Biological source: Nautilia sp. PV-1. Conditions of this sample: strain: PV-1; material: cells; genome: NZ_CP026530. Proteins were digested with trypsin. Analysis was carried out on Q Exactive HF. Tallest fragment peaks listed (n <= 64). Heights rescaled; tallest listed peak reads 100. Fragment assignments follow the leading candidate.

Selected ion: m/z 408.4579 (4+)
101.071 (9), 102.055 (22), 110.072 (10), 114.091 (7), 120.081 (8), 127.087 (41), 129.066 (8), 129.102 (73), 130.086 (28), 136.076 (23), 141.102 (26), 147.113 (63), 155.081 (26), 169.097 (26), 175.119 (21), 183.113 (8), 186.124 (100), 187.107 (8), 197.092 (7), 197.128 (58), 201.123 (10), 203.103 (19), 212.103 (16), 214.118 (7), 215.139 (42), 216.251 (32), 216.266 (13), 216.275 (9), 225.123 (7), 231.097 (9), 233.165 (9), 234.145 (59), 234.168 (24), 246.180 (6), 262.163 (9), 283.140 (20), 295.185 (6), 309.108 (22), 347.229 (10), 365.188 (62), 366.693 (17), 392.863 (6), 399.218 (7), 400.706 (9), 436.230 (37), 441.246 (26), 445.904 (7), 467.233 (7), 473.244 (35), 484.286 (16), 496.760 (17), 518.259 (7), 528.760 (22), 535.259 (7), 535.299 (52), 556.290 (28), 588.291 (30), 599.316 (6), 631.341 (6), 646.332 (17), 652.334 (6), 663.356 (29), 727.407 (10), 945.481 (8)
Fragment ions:
y1 +K: 147.113
y2 +S: 234.145
y3 +I: 347.229
y4 +H: 484.286
y5 +D: 599.316
y6 +K: 727.407
y8 +AM(ox): 945.481
y8(2+): 473.244
y10(2+) +TE: 588.291
b2 +NV: 214.118
y1-18: 129.102
y1-17: 130.086
y8-64(2+): 441.246
y9-18(2+): 528.760
y10-64(2+): 556.290
b2-17: 197.092
a2: 186.124
Imm-E: 102.055
Imm-H: 110.072
Leading candidate: NVELTEAM(ox)KDHISK
Posterior probability: 0.99
Mass error: -0.4 ppm
Intensity explained: 41%
Neutral mass: 1629.802 Da